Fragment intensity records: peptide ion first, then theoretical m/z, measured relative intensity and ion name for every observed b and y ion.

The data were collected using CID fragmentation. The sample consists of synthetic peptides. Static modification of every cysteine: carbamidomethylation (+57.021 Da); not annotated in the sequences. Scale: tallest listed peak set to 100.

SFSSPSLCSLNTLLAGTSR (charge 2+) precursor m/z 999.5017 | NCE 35
322.140 (3) b_3
363.199 (6) y_3
409.172 (6) b_4
420.220 (26) y_4
491.257 (42) y_5
506.225 (11) b_5
523.304 (5) y_10++
593.257 (10) b_6
604.341 (45) y_6
703.377 (8) y_13++
706.341 (24) b_7
717.425 (23) y_7
795.419 (100) y_15++
818.473 (23) y_8
838.935 (31) y_16++
866.371 (15) b_8
882.451 (20) y_17++
932.516 (47) y_9
1045.600 (13) y_10
1066.487 (16) b_10
1132.632 (35) y_11
1180.530 (29) b_11
1281.578 (15) b_12
1292.663 (88) y_12
1394.662 (45) b_13
1405.747 (19) y_13
1492.779 (12) y_14
1507.746 (12) b_14
1578.783 (14) b_15
1589.832 (29) y_15
1635.805 (3) b_16
1676.864 (1) y_16
1736.852 (4) b_17
1763.896 (3) y_17
1823.884 (12) b_18

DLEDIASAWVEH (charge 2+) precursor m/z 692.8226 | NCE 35
229.118 (4) b_2
364.672 (2) y_6++
384.188 (25) y_3
400.190 (8) y_7++
456.732 (4) y_8++
473.188 (26) b_4
570.267 (92) y_4
578.767 (9) y_10++
586.272 (37) b_5
635.309 (7) y_11++
641.304 (15) y_5
657.309 (100) b_6
728.336 (57) y_6
799.373 (55) y_7
815.378 (18) b_8
1001.457 (28) b_9
1027.484 (7) y_9
1100.526 (7) b_10
1156.527 (6) y_10
1229.568 (13) b_11

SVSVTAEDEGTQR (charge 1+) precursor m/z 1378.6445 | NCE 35
461.247 (39) y_4
590.289 (100) y_5
674.336 (1) b_7
705.316 (31) y_6
789.362 (1) b_8
834.359 (4) y_7
905.396 (8) y_8
1006.444 (9) y_9
1076.474 (1) b_11
1105.512 (7) y_10
1192.544 (9) y_11
1204.533 (2) b_12
1291.612 (2) y_12

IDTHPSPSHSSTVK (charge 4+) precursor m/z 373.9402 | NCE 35
147.113 (1) y_1
220.122 (1) y_6+++
229.118 (4) b_2
234.116 (1) b_4++
246.181 (1) y_2
249.133 (1) y_7+++
261.150 (1) y_5++
282.642 (1) b_5++
310.494 (1) y_9+++
324.823 (2) b_9+++
326.158 (1) b_6++
329.680 (1) y_6++
330.166 (1) b_3
342.845 (23) y_10+++
347.229 (1) y_3
353.833 (3) b_10+++
374.685 (1) b_7++
388.532 (3) y_11+++
416.527 (7) b_12+++
418.201 (1) b_8++
422.214 (16) y_12+++
434.261 (2) y_4
449.549 (1) b_13+++
460.557 (100) y_13+++
465.238 (1) y_9++
467.225 (4) b_4
486.730 (1) b_9++
513.764 (6) y_10++
521.293 (3) y_5
564.278 (1) b_5
573.762 (1) b_11++
582.294 (1) y_11++
624.286 (1) b_12++
651.310 (1) b_6
658.352 (1) y_6
673.820 (1) b_13++
745.384 (1) y_7
835.394 (1) b_8
842.437 (1) y_8
929.469 (1) y_9

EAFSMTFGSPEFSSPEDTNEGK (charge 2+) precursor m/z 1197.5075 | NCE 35
348.155 (1) b_3
435.187 (1) b_4
447.220 (3) y_4
548.267 (6) y_5
566.228 (1) b_5
663.294 (5) y_6
667.276 (2) b_6
670.286 (1) y_12++
762.328 (1) y_14++
792.337 (2) y_7
814.344 (3) b_7
864.373 (1) y_16++
871.365 (4) b_8
889.390 (43) y_8
914.897 (2) y_17++
958.398 (11) b_9
976.422 (25) y_9
980.417 (2) y_18++
1023.933 (3) y_19++
1055.450 (1) b_10
1063.454 (23) y_10
1097.468 (7) y_20++
1132.986 (1) y_21++
1184.493 (3) b_11
1210.522 (15) y_11
1331.561 (6) b_12
1339.565 (2) y_12
1418.593 (13) b_13
1436.618 (100) y_13
1505.625 (10) b_14
1523.650 (18) y_14
1580.671 (44) y_15
1602.678 (1) b_15
1727.740 (17) y_16
1731.721 (3) b_16
1828.787 (12) y_17
1846.748 (3) b_17
1947.795 (1) b_18
1959.828 (1) y_18

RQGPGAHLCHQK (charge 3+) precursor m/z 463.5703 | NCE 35
147.113 (4) y_1
171.598 (1) b_3++
275.171 (12) y_2
284.154 (3) b_6++
285.167 (2) b_2
342.188 (2) b_3
343.176 (5) y_5++
352.683 (81) b_7++
409.225 (20) b_8++
411.706 (28) y_6++
412.230 (28) y_3
439.241 (7) b_4
447.224 (25) y_7++
489.240 (19) b_9++
496.263 (5) b_5
524.261 (4) y_9++
552.772 (5) y_10++
557.770 (92) b_10++
567.300 (45) b_6
572.261 (31) y_4
621.799 (100) b_11++
685.345 (39) y_5
704.359 (11) b_7
817.443 (5) b_8
822.404 (2) y_6
977.473 (4) b_9
1104.537 (1) y_10

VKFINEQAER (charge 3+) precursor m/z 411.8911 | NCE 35
175.119 (12) y_1
188.103 (2) y_3++
188.123 (2) b_3++
228.171 (25) b_2
252.132 (8) y_4++
304.162 (22) y_2
316.654 (8) y_5++
366.208 (25) b_6++
373.675 (49) y_6++
375.199 (96) y_3
375.239 (96) b_3
430.217 (20) y_7++
430.237 (20) b_7++
488.323 (26) b_4
503.751 (100) y_8++
530.277 (28) b_9++
567.799 (42) y_9++
602.366 (17) b_5
632.300 (12) y_5
731.409 (7) b_6
746.343 (9) y_6
859.427 (1) y_7
859.467 (1) b_7
930.504 (1) b_8
1006.495 (1) y_8

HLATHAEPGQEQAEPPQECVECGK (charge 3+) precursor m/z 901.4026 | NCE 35
364.165 (2) y_3
376.657 (1) y_6++
423.235 (1) b_4
429.217 (2) b_8++
441.178 (1) y_7++
493.208 (4) y_4
521.757 (2) b_10++
553.734 (4) y_9++
560.294 (1) b_5
586.278 (4) b_11++
592.276 (2) y_5
602.260 (68) y_10++
631.331 (4) b_6
650.307 (11) b_12++
666.782 (2) y_11++
685.826 (21) b_13++
702.300 (1) y_12++
750.347 (100) b_14++
752.307 (9) y_6
760.374 (25) b_7
766.329 (3) y_13++
830.851 (1) y_14++
847.400 (7) b_16++
857.426 (13) b_8
881.349 (3) y_7
914.448 (1) b_9
923.391 (1) y_16++
971.917 (19) y_17++
975.951 (1) b_18++
1009.408 (1) y_8
1036.438 (3) y_18++
1042.506 (2) b_10
1105.500 (2) b_20++
1106.460 (8) y_9
1140.486 (1) y_20++
1170.021 (7) b_21++
1171.549 (5) b_11
1203.513 (65) y_10
1226.529 (2) y_22++
1250.037 (3) b_22++
1278.547 (1) b_23++
1299.608 (2) b_12
1332.556 (7) y_11
1370.645 (2) b_13
1403.593 (5) y_12
1499.687 (23) b_14
1531.652 (1) y_13
1942.827 (1) y_17

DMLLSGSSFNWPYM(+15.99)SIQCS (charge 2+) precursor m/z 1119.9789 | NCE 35
360.159 (2) b_3
394.139 (4) y_3
473.243 (3) b_4
507.223 (1) y_4
560.275 (2) b_5
594.255 (3) y_5
617.296 (1) b_6
704.328 (3) b_7
741.291 (3) y_6
791.360 (2) b_8
904.354 (2) y_7
938.429 (5) b_9
1001.407 (100) y_8
1052.472 (17) b_10
1187.486 (26) y_9
1238.551 (60) b_11
1301.529 (12) y_10
1448.597 (4) y_11
1498.667 (3) b_13
1535.629 (5) y_12
1622.661 (1) y_13
1645.703 (8) b_14
1679.683 (4) y_14
1732.734 (1) b_15
1766.715 (11) y_15
1845.819 (10) b_16
1879.799 (2) y_16
1973.877 (5) b_17

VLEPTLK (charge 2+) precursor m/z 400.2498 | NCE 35
147.113 (1) y_1
213.160 (34) b_2
260.197 (1) y_2
294.174 (1) y_5++
342.202 (8) b_3
350.716 (2) y_6++
361.245 (1) y_3
439.255 (1) b_4
458.297 (17) y_4
540.303 (2) b_5
587.340 (100) y_5
653.387 (1) b_6
700.424 (12) y_6

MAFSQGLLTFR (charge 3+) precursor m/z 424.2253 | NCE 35
175.119 (38) y_1
203.085 (46) b_2
212.121 (3) y_3++
268.663 (8) y_4++
322.187 (7) y_2
325.205 (25) y_5++
350.153 (14) b_3
417.745 (14) y_7++
437.185 (5) b_4
461.261 (1) y_8++
534.795 (21) y_9++
536.319 (67) y_4
565.244 (10) b_5
570.314 (15) y_10++
622.265 (100) b_6
649.403 (3) y_5
706.425 (4) y_6
735.349 (22) b_7
834.483 (1) y_7
848.433 (1) b_8

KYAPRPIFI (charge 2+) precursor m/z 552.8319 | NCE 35
279.170 (7) y_2
292.166 (11) b_2
308.682 (1) b_5++
323.208 (1) y_5++
357.208 (1) b_6++
363.203 (9) b_3
371.734 (2) y_6++
392.254 (1) y_3
407.253 (1) y_7++
413.750 (4) b_7++
460.255 (1) b_4
487.285 (25) b_8++
489.307 (6) y_4
616.357 (5) b_5
645.408 (2) y_5
713.409 (1) b_6
742.461 (62) y_6
813.498 (88) y_7
826.493 (9) b_7
973.562 (6) b_8
976.561 (100) y_8